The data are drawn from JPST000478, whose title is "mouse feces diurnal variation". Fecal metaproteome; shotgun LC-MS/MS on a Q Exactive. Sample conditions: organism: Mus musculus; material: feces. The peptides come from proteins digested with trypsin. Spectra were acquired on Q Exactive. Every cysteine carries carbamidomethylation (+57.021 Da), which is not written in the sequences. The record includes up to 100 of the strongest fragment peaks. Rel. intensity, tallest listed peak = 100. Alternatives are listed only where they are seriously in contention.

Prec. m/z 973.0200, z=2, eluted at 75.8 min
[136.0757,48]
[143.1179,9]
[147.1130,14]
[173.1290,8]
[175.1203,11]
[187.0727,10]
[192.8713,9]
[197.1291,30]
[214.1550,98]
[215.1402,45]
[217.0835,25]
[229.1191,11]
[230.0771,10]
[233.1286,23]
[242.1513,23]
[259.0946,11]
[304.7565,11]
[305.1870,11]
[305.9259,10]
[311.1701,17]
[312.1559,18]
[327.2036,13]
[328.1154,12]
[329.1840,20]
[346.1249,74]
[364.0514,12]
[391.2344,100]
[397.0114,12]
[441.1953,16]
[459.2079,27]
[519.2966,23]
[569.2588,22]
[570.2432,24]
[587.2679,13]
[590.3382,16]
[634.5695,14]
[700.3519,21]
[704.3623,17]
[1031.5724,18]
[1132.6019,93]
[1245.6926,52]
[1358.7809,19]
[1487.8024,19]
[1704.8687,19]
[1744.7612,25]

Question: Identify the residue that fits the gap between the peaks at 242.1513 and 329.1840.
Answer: A gap of 87.0327 fits serine (S), residue mass 87.0320.

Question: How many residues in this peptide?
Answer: Residues: 18.

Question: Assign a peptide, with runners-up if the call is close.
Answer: QISEEIITDVINAGAPFK - high

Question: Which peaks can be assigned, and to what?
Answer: 147.1130 (y1), 197.1291 (int(IT-H2O)), 214.1550 (a2), 215.1402 (int(IT)), 217.0835 (int(SE)), 242.1513 (b2), 259.0946 (int(EE)), 311.1701 (b3-H2O), 312.1559 (b3-NH3), 327.2036 (int(VIN)), 328.1154 (int(SEE-H2O)), 329.1840 (b3), 346.1249 (int(SEE)), 391.2344 (y3), 441.1953 (b4-NH3), 459.2079 (int(ISEE)), 519.2966 (y5), 569.2588 (b5-H2O), 570.2432 (b5-NH3), 587.2679 (b5), 590.3382 (y6), 700.3519 (b6), 704.3623 (y7), 1031.5724 (y10), 1132.6019 (y11), 1245.6926 (y12), 1358.7809 (y13), 1487.8024 (y14)

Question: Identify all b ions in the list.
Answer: b2, b3, b5 and b6.

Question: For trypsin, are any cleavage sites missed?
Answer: No missed cleavages.

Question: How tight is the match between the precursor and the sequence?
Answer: The error is +2.6 ppm, given a calculated m/z of 973.0175.